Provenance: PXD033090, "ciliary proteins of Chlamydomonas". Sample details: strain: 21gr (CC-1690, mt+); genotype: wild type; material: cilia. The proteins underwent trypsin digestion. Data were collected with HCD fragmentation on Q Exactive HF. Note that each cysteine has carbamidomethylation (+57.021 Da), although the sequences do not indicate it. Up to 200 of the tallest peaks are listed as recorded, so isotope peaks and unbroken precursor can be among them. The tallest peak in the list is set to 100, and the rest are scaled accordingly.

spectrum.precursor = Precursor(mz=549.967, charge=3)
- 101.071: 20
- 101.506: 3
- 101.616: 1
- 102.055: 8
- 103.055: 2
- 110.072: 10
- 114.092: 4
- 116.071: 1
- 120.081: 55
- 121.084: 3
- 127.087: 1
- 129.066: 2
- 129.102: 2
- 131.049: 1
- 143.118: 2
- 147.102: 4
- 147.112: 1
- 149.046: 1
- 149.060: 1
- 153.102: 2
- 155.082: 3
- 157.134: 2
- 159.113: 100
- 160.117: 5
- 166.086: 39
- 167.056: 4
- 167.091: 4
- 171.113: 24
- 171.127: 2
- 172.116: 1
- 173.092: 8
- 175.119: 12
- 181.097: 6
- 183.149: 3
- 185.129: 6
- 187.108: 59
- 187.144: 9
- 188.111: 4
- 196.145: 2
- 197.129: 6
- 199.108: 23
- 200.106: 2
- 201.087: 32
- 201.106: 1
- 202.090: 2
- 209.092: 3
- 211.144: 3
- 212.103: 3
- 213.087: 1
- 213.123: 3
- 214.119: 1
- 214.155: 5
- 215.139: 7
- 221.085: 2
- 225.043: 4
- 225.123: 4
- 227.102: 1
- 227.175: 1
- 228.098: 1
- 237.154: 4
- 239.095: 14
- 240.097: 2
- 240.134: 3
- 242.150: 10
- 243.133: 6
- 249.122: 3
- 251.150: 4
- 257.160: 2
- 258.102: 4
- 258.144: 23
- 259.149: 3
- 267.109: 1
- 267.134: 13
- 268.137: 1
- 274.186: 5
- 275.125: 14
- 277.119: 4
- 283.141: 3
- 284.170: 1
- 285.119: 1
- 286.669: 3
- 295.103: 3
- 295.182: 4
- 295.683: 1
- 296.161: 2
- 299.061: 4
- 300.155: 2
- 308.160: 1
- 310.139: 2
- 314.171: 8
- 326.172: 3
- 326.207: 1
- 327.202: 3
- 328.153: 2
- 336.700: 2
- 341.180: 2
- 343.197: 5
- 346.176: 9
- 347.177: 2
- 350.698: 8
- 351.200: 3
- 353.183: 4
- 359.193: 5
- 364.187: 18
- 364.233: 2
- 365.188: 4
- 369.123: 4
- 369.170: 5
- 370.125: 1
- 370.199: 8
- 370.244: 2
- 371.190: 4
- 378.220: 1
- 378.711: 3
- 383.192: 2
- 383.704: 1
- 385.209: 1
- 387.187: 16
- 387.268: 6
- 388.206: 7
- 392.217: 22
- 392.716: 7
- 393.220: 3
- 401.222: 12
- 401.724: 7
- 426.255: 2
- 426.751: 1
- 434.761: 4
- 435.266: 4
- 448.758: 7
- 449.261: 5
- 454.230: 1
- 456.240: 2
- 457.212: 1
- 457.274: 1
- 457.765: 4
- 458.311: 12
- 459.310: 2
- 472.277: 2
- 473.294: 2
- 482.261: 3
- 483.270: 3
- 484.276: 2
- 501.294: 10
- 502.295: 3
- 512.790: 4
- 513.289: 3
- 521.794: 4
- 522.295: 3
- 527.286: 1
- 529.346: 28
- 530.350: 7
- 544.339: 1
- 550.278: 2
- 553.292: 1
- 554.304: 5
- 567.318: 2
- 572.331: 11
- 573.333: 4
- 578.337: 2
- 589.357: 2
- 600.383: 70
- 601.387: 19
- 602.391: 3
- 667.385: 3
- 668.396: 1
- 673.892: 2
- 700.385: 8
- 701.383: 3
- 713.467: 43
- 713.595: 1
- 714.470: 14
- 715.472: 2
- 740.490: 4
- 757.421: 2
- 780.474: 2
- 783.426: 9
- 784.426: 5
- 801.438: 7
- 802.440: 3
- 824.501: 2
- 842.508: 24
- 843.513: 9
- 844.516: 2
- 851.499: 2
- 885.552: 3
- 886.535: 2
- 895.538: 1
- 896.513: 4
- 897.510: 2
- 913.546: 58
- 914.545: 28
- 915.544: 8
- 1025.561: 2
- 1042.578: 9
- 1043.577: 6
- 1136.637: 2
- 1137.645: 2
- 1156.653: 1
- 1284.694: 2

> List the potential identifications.
1. HHLLAQTLQIEPTF, probability 99%

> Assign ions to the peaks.
101.071 (Imm-Q); 102.055 (Imm-E); 110.072 (Imm-H); 120.081 (Imm-F); 121.084 (Imm-F M+1); 166.086 (y1); 167.091 (y1 M+1); 249.122 (y2-H2O); 251.150 (b4 2+); 267.134 (y2); 268.137 (y2 M+1); 275.125 (b2); 286.669 (b5 2+); 310.139 (EPT-H2O internal); 328.153 (EPT internal); 343.197 (QTL internal); 346.176 (y3-H2O); 347.177 (y3-H2O M+1); 350.698 (b6 2+); 351.200 (b6 2+ M+1); 353.183 (QIE-H2O internal); 364.187 (y3); 364.233 (HLL internal); 365.188 (y3 M+1); 370.199 (b3-H2O); 371.190 (QIE internal); 388.206 (b3); 392.217 (b7-H2O 2+); 392.716 (b7-H2O 2+ M+1); 393.220 (b7-H2O 2+ M+2); 401.222 (b7 2+); 401.724 (b7 2+ M+1); 448.758 (b8-H2O 2+); 449.261 (b8-H2O 2+ M+1); 457.765 (b8 2+); 484.276 (LQIE internal); 501.294 (b4); 502.295 (b4 M+1); 512.790 (b9-H2O 2+); 513.289 (b9-H2O 2+ M+1); 521.794 (b9 2+); 522.295 (b9 2+ M+1); 544.339 (a5); 572.331 (b5); 573.333 (b5 M+1); 578.337 (b10 2+); 700.385 (b6); 701.383 (b6 M+1); 783.426 (b7-H2O); 784.426 (b7-H2O M+1); 801.438 (b7); 802.440 (b7 M+1); 896.513 (b8-H2O); 897.510 (b8-H2O M+1); 1025.561 (b9-NH3); 1042.578 (b9); 1043.577 (b9 M+1)
Likely co-fragmented peptide: SVAEIAAALVR (2+, m/z 550.33): 175.119 (y1); 187.108 (b2); 258.144 (b3); 274.186 (y2); 387.187 (b4); 458.311 (y4); 529.346 (y5); 600.383 (y6); 713.467 (y7); 842.508 (y8); 913.546 (y9)